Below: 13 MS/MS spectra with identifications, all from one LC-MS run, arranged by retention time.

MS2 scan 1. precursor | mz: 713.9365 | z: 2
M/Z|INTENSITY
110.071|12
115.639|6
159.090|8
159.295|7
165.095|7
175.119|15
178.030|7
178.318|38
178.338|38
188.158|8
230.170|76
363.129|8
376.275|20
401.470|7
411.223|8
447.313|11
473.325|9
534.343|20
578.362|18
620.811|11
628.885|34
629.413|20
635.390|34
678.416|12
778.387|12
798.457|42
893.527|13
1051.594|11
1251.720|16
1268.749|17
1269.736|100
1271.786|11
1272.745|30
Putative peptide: AVTK(+229.16)YTSAK(+229.16) [0.99]
Peak labels:
* 376.275 = y1
* 447.313 = y2
* 534.343 = y3
* 635.390 = y4
* 798.457 = y5
* 578.362 = y6++
* 628.885 = y7++
* 678.416 = y8++
* 629.413 = b4
* 893.527 = b6
* 1051.594 = b8
* 230.170 = whole tag

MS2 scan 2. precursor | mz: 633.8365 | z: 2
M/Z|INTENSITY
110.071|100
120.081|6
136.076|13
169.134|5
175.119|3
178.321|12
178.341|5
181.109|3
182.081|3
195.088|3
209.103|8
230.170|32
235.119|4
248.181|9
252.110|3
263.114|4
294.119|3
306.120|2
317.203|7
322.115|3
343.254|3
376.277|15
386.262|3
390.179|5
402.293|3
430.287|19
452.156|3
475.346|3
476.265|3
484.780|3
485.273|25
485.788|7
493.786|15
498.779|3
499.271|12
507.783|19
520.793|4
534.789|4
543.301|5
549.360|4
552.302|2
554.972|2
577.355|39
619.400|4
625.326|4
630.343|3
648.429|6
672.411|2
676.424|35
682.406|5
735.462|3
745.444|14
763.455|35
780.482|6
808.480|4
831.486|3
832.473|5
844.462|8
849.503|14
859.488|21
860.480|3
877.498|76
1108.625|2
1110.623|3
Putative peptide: (+229.16)-SLFVSNHAY [0.99]
Peak labels:
* 182.081 = y1
* 390.179 = y3
* 317.203 = b1
* 430.287 = b2
* 577.355 = b3
* 676.424 = b4
* 763.455 = b5
* 877.498 = b6
* 507.783 = b7++
* 543.301 = b8++
* 745.444 = b5-H2O
* 859.488 = b6-H2O
* 860.480 = b6-NH3
* 498.779 = b7-H2O++
* 499.271 = b7-NH3++
* 534.789 = b8-NH3++
* 402.293 = a2
* 549.360 = a3
* 648.429 = a4
* 735.462 = a5
* 849.503 = a6
* 625.326 = prec-NH3++
* 181.109 = internal HA-CO
* 209.103 = internal HA
* 252.110 = internal NH
* 110.071 = imm. H
* 120.081 = imm. F
* 136.076 = imm. Y
* 230.170 = whole tag

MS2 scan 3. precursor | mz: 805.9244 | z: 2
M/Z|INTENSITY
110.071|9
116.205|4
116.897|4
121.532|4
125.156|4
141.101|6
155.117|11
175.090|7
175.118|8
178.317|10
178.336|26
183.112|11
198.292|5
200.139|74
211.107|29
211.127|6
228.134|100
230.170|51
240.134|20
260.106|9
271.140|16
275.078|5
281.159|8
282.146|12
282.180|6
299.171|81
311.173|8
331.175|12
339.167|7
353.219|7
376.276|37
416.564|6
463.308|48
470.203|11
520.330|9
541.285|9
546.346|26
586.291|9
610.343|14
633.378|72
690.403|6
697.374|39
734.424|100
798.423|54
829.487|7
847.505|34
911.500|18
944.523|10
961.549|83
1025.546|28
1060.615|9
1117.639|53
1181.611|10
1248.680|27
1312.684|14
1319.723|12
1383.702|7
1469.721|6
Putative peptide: NLAMGVNLTSM(+15.99)SK(+229.16) [0.99]
Peak labels:
* 376.276 = y1
* 463.308 = y2
* 610.343 = y3
* 697.374 = y4
* 798.423 = y5
* 911.500 = y6
* 1025.546 = y7
* 1312.684 = y10
* 1383.702 = y11
* 228.134 = b2
* 299.171 = b3
* 546.346 = y3-CH4SO
* 633.378 = y4-CH4SO
* 734.424 = y5-CH4SO
* 847.505 = y6-CH4SO
* 961.549 = y7-CH4SO
* 1060.615 = y8-CH4SO
* 1117.639 = y9-CH4SO
* 1248.680 = y10-CH4SO
* 1319.723 = y11-CH4SO
* 211.107 = b2-NH3
* 281.159 = b3-H2O
* 282.146 = b3-NH3
* 470.203 = b5-NH3
* 200.139 = a2
* 260.106 = internal AMG
* 271.140 = internal GVN
* 230.170 = whole tag

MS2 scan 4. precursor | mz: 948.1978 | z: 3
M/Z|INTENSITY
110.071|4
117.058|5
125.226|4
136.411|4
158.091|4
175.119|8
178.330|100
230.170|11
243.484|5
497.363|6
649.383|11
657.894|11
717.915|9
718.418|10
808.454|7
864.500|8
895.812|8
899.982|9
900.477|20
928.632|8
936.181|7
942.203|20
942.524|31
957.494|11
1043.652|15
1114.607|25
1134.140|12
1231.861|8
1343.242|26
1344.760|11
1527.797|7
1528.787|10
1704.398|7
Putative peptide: (+229.16)-K(+229.16)VIEDRDHYIPNTLNPVFGR at M+1 [0.90]
Peak labels:
* 175.119 = y1
* 1114.607 = y10
* 1527.797 = y13
* 899.982 = y15++
* 957.494 = y16++
* 928.632 = b4
* 1043.652 = b5
* 657.894 = b7++
* 864.500 = b10++
* 1134.140 = b15++
* 158.091 = y1-NH3
* 649.383 = b7-NH3++
* 717.915 = b8-NH3++
* 942.203 = prec-NH3+++
* 110.071 = imm. H
* 230.170 = whole tag
* 718.418 = b8-NH3++ 13C
* 900.477 = y15++ 13C
* 1528.787 = y13 13C

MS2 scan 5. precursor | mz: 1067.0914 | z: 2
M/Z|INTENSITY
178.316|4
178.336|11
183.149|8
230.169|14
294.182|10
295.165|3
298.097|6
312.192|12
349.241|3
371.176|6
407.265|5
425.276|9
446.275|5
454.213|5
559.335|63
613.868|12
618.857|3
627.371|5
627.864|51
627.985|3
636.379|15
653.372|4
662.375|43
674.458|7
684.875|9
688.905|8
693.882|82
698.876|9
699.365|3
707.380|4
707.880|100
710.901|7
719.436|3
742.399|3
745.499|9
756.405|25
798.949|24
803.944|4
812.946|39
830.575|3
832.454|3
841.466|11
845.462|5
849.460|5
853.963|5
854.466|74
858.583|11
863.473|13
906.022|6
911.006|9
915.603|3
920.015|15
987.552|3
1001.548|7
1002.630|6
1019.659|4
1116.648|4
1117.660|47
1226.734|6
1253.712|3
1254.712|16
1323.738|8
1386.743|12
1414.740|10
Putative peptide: (+229.16)-SK(+229.16)ALGSDHC(+57.02)PITLYL [0.99]
Peak labels:
* 295.165 = y2
* 719.436 = y6
* 674.458 = b2
* 745.499 = b3
* 858.583 = b4
* 915.603 = b5
* 1002.630 = b6
* 1117.660 = b7
* 559.335 = b7++
* 1254.712 = b8
* 627.864 = b8++
* 1414.740 = b9
* 707.880 = b9++
* 756.405 = b10++
* 812.946 = b11++
* 863.473 = b12++
* 920.015 = b13++
* 1001.548 = b14++
* 618.857 = b8-H2O++
* 698.876 = b9-H2O++
* 699.365 = b9-NH3++
* 803.944 = b11-H2O++
* 854.466 = b12-H2O++
* 911.006 = b13-H2O++
* 1226.734 = a8
* 294.182 = internal PIT-H2O
* 298.097 = internal HC(+57.02)
* 312.192 = internal PIT
* 371.176 = internal C(+57.02)PI
* 425.276 = internal PITL
* 230.169 = whole tag

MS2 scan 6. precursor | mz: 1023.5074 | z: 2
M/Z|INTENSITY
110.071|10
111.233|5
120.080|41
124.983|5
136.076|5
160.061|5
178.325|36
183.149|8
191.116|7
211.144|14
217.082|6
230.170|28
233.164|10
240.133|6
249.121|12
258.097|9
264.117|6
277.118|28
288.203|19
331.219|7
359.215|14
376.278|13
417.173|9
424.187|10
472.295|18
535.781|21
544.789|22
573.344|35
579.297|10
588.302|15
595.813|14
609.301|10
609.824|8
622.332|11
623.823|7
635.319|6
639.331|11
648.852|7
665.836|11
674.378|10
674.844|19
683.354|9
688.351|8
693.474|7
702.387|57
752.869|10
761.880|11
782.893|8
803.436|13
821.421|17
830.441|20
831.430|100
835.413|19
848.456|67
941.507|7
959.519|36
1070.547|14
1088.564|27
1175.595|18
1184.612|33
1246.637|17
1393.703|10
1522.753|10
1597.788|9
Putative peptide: ELTEEK(+229.16)ESAFEFLSSA [0.99]
Peak labels:
* 264.117 = y3
* 959.519 = b6
* 1088.564 = b7
* 1175.595 = b8
* 588.302 = b8++
* 1246.637 = b9
* 623.823 = b9++
* 1393.703 = b10
* 1522.753 = b11
* 761.880 = b11++
* 835.413 = b12++
* 941.507 = b6-H2O
* 1070.547 = b7-H2O
* 579.297 = b8-H2O++
* 688.351 = b10-H2O++
* 752.869 = b11-H2O++
* 424.187 = internal FEF
* 120.080 = imm. F
* 230.170 = whole tag

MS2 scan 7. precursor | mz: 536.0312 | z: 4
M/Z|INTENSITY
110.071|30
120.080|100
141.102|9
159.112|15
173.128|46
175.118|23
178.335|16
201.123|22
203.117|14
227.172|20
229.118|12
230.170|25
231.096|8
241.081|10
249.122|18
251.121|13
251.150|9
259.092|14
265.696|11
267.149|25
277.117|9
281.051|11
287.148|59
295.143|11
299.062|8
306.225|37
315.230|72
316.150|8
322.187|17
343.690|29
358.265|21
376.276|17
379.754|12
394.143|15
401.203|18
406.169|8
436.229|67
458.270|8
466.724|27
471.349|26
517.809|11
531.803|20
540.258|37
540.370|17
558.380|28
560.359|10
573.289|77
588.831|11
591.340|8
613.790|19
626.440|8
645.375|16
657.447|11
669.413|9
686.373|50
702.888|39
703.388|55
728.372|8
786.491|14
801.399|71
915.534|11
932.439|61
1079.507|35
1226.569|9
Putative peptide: K(+229.16)LSVEEFFMDLHNFR [0.85] or (+229.16)-KLSVEEFFMDLHNFR [0.15]
Peak labels for the first candidate:
* 175.118 = y1
* 322.187 = y2
* 436.229 = y3
* 573.289 = y4
* 287.148 = y4++
* 686.373 = y5
* 343.690 = y5++
* 801.399 = y6
* 401.203 = y6++
* 932.439 = y7
* 466.724 = y7++
* 1079.507 = y8
* 540.258 = y8++
* 1226.569 = y9
* 613.790 = y9++
* 471.349 = b2
* 558.380 = b3
* 657.447 = b4
* 786.491 = b5
* 915.534 = b6
* 458.270 = b6++
* 531.803 = b7++
* 728.372 = b10++
* 227.172 = b2-H2O++
* 540.370 = b3-H2O
* 173.128 = internal LS-CO
* 201.123 = internal LS
* 229.118 = internal VE
* 231.096 = internal EE-CO
* 241.081 = internal EE-H2O
* 249.122 = internal EF-CO
* 251.150 = internal LH
* 259.092 = internal EE
* 267.149 = internal FF-CO
* 277.117 = internal EF
* 295.143 = internal FF
* 316.150 = internal SVE
* 394.143 = internal FMD
* 110.071 = imm. H
* 120.080 = imm. F
* 230.170 = whole tag

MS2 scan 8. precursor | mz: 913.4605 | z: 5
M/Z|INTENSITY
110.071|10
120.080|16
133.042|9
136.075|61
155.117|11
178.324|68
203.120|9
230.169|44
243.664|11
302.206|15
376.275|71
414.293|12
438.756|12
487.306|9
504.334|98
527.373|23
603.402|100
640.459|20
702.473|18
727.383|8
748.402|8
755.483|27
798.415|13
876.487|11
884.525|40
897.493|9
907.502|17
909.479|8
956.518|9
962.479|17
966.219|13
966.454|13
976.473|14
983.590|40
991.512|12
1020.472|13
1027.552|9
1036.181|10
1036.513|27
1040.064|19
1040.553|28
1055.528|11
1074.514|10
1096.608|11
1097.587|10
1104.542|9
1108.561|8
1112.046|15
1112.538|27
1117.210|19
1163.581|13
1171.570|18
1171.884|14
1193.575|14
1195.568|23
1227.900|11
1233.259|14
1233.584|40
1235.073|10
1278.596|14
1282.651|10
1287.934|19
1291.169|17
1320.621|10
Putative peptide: (+229.16)-ALLIDEVC(+57.02)C(+57.02)QNDGPHSALYTMMK(+229.16)DQYANYVVQK(+229.16) at M+1 [0.90]
Peak labels:
* 376.275 = y1
* 504.334 = y2
* 603.402 = y3
* 302.206 = y3++
* 702.473 = y4
* 907.502 = y11++
* 414.293 = b2
* 527.373 = b3
* 640.459 = b4
* 755.483 = b5
* 884.525 = b6
* 983.590 = b7
* 976.473 = b15++
* 1112.046 = b18++
* 1193.575 = b19++
* 1036.181 = b23+++
* 1074.514 = b24+++
* 1117.210 = b25+++
* 1171.570 = b26+++
* 1233.259 = b28+++
* 1320.621 = b30+++
* 487.306 = y2-NH3
* 1235.073 = b20-H2O++
* 110.071 = imm. H
* 133.042 = imm. C(cam)
* 136.075 = imm. Y
* 230.169 = whole tag
* 1036.513 = b23+++ 13C
* 1112.538 = b18++ 13C
* 1233.584 = b28+++ 13C

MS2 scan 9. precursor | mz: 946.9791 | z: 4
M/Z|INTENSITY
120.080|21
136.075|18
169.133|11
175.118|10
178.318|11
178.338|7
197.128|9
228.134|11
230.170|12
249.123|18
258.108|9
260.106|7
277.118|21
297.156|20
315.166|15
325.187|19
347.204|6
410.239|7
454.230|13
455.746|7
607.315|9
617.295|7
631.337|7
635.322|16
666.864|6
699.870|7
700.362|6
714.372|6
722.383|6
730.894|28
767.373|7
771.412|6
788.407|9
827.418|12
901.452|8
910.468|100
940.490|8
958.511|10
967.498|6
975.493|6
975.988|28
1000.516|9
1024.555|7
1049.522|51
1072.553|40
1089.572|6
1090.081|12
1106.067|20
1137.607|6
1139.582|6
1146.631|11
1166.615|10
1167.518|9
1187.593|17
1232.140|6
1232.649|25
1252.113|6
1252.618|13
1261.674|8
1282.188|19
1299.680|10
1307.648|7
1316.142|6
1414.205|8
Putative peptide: LNSIMQASLPVQEYLFMPFDQAHK(+229.16)QYETAR [0.99]
Peak labels:
* 175.118 = y1
* 347.204 = y3
* 767.373 = y6
* 1261.674 = y8
* 666.864 = y9++
* 730.894 = y10++
* 788.407 = y11++
* 910.468 = y13++
* 607.315 = y13+++
* 975.988 = y14++
* 1049.522 = y15++
* 1106.067 = y16++
* 1187.593 = y17++
* 1252.113 = y18++
* 1316.142 = y19++
* 1414.205 = y21++
* 228.134 = b2
* 315.166 = b3
* 958.511 = b9
* 722.383 = y10-NH3++
* 297.156 = b3-H2O
* 410.239 = b4-H2O
* 940.490 = b9-H2O
* 1137.607 = b11-NH3
* 169.133 = internal PV-CO
* 197.128 = internal PV
* 258.108 = internal QE
* 260.106 = internal MQ
* 325.187 = internal PVQ
* 454.230 = internal PVQE
* 617.295 = internal PVQEY
* 120.080 = imm. F
* 136.075 = imm. Y
* 230.170 = whole tag
* 1252.618 = y18++ 13C

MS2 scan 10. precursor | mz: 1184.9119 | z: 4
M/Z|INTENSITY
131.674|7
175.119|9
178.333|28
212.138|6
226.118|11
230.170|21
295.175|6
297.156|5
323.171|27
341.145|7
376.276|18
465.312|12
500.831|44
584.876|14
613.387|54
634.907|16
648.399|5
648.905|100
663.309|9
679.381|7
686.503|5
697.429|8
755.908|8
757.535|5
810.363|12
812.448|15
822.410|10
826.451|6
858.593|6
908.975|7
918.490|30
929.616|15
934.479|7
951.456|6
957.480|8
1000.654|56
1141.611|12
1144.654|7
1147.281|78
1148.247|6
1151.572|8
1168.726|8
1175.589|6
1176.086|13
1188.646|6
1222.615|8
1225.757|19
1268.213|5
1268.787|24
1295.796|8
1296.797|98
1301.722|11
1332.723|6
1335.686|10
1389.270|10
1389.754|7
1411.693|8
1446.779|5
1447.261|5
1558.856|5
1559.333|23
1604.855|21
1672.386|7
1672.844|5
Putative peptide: (+229.16)-VK(+229.16)ATAAPAGAPPQPQDLEFTK(+229.16)LPN(+0.98)GLVIASLENYSPVSR at M+1 [0.90]
Peak labels:
* 175.119 = y1
* 822.410 = y7
* 951.456 = y8
* 1151.572 = y10
* 1222.615 = y11
* 1335.686 = y12
* 1604.855 = y15
* 908.975 = y17++
* 1268.213 = y21++
* 1332.723 = y22++
* 1389.270 = y23++
* 1446.779 = y24++
* 1559.333 = y26++
* 1147.281 = y29+++
* 686.503 = b2
* 757.535 = b3
* 858.593 = b4
* 929.616 = b5
* 465.312 = b5++
* 1000.654 = b6
* 500.831 = b6++
* 584.876 = b8++
* 1225.757 = b9
* 613.387 = b9++
* 1296.797 = b10
* 648.905 = b10++
* 697.429 = b11++
* 226.118 = internal PQ
* 297.156 = internal APAG
* 323.171 = internal PPQ
* 341.145 = internal PQD
* 663.309 = internal PPQPQD
* 230.170 = whole tag

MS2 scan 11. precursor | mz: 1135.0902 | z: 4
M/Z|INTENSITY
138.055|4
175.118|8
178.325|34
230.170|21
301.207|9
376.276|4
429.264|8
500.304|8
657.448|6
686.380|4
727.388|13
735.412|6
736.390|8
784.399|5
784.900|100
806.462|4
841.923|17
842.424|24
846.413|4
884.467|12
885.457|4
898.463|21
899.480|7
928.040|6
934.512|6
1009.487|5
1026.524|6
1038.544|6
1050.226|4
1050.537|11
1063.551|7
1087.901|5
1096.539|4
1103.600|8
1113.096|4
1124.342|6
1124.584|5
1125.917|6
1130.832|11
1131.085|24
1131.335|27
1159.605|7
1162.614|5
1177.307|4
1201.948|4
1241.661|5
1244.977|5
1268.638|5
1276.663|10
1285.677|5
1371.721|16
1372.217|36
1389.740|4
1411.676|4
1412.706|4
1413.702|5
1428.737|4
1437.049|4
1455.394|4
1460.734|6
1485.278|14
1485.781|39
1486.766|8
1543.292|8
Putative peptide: (+229.16)-AQAWC(+57.02)YSK(+229.16)N(+0.98)NIPYFETSAK(+229.16)EAINVEQAFQTIAR [0.95]
Peak labels:
* 175.118 = y1
* 735.412 = y6
* 806.462 = y7
* 934.512 = y8
* 1063.551 = y9
* 1162.614 = y10
* 1276.663 = y11
* 1389.740 = y12
* 1103.600 = y18++
* 1241.661 = y20++
* 1371.721 = y22++
* 1485.278 = y24++
* 301.207 = b1
* 429.264 = b2
* 500.304 = b3
* 686.380 = b4
* 846.413 = b5
* 1009.487 = b6
* 727.388 = b8++
* 784.900 = b9++
* 841.923 = b10++
* 898.463 = b11++
* 1026.524 = b20+++
* 1087.901 = b22+++
* 1125.917 = b23+++
* 1201.948 = b25+++
* 1159.605 = y19-NH3++
* 1130.832 = prec-NH3++++
* 230.170 = whole tag
* 842.424 = b10++ 13C
* 1131.085 = prec-NH3++++ 13C
* 1131.335 = prec-NH3++++ 13C2
* 1372.217 = y22++ 13C
* 1485.781 = y24++ 13C

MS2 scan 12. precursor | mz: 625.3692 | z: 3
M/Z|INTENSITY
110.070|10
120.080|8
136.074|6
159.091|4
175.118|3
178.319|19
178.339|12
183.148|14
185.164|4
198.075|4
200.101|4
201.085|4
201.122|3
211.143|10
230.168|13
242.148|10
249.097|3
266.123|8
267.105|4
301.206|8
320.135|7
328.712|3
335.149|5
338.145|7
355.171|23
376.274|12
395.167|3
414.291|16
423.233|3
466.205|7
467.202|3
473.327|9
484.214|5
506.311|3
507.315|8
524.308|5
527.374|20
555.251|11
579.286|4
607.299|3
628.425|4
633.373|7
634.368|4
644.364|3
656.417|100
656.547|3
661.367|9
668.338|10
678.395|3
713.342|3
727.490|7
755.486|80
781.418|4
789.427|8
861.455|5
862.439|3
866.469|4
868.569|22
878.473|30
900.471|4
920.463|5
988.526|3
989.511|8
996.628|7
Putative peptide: (+229.16)-ALIEVLQPLIAEHQA [0.99]
Peak labels:
* 355.171 = y3
* 484.214 = y4
* 555.251 = y5
* 668.338 = y6
* 781.418 = y7
* 878.473 = y8
* 301.206 = b1
* 414.291 = b2
* 527.374 = b3
* 656.417 = b4
* 755.486 = b5
* 868.569 = b6
* 996.628 = b7
* 200.101 = y2-H2O
* 201.085 = y2-NH3
* 338.145 = y3-NH3
* 466.205 = y4-H2O
* 988.526 = y9-H2O
* 989.511 = y9-NH3
* 628.425 = a4
* 727.490 = a5
* 183.148 = internal PL-CO
* 211.143 = internal PL
* 242.148 = internal LQ
* 266.123 = internal HQ
* 395.167 = internal EHQ
* 524.308 = internal PLIAE
* 661.367 = internal PLIAEH
* 110.070 = imm. H
* 230.168 = whole tag

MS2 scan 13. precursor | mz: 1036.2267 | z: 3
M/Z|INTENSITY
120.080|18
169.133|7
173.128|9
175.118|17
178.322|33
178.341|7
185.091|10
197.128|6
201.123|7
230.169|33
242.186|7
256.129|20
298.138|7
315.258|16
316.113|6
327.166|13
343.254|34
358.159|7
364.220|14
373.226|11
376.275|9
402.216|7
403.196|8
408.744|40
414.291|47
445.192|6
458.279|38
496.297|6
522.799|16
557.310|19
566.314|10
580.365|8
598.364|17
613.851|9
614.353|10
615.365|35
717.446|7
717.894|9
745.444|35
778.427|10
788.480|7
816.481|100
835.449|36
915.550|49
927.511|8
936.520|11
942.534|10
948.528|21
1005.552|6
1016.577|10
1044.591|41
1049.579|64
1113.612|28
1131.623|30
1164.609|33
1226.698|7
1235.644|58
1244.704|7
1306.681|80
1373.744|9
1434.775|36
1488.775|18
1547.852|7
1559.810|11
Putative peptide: IAPSFAVESIEDALK(+229.16)AADTIGYPVMIR [0.90]
Peak labels:
* 175.118 = y1
* 615.365 = y5
* 778.427 = y6
* 835.449 = y7
* 948.528 = y8
* 1049.579 = y9
* 1164.609 = y10
* 1235.644 = y11
* 1306.681 = y12
* 936.520 = b16++
* 402.216 = y3-NH3
* 1488.775 = y26-NH3++
* 927.511 = b16-H2O++
* 256.129 = internal APS
* 316.113 = internal EDA
* 358.159 = internal IED
* 403.196 = internal APSF
* 445.192 = internal SIED
* 120.080 = imm. F
* 230.169 = whole tag

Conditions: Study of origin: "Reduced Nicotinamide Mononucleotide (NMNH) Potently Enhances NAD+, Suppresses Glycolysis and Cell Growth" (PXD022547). Sample species: Homo sapiens. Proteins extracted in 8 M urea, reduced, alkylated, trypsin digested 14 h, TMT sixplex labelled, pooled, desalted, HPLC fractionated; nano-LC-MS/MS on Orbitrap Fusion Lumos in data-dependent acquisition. Experimental condition: material: cultured cells. Proteolytic enzyme: trypsin. These are HCD spectra acquired on Orbitrap Fusion Lumos.